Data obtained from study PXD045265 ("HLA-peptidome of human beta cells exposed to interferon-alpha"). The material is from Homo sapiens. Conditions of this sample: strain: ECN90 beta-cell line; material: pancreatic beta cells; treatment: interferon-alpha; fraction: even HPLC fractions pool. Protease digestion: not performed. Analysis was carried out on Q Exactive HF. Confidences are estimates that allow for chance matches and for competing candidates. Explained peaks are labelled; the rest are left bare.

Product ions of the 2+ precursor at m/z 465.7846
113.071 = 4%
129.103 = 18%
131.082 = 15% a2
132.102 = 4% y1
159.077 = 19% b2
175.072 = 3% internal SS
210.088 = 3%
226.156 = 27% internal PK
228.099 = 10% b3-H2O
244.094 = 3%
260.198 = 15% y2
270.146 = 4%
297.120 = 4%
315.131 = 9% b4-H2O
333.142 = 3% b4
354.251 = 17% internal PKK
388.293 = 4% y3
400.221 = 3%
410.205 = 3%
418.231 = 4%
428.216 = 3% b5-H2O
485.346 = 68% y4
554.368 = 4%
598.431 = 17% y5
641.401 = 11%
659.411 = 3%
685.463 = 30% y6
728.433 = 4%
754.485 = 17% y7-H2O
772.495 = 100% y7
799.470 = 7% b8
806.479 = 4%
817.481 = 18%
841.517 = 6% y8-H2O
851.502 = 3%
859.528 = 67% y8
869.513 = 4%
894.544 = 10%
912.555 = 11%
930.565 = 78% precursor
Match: ASSSLPKKL (0.99)
Modifications: none; Theoretical neutral mass: 929.5546 Da; Matched intensity: 81%; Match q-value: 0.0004; Protein: Leydig cell tumor 10 kDa protein homolog (C19orf53, Q9UNZ5); Location: 69-77; Organism: Homo sapiens; Measured neutral mass: 929.555 Da